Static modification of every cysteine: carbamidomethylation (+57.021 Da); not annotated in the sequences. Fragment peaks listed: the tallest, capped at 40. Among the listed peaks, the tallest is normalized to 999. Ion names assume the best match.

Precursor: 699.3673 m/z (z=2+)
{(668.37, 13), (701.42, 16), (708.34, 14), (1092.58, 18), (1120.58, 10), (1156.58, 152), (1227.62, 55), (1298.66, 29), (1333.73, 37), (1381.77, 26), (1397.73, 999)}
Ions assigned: 1397.73 -> precursor; 1156.58 -> y8; 1227.62 -> y9; 1298.66 -> y10; 1092.58 -> y8-64; 708.34 -> y5
Peptide matches:
* VAAPK(+86.04)HWM(+15.99)LDK (prob. 35%)

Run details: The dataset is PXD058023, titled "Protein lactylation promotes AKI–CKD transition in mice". Sample species: Mus musculus. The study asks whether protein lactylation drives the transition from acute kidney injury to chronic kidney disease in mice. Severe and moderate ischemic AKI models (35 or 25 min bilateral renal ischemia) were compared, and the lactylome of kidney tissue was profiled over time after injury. Sample details: material: kidney. enzyme=trypsin. Mass spectrometer: timsTOF Pro. Note that fragments of known charge are reported as if singly charged.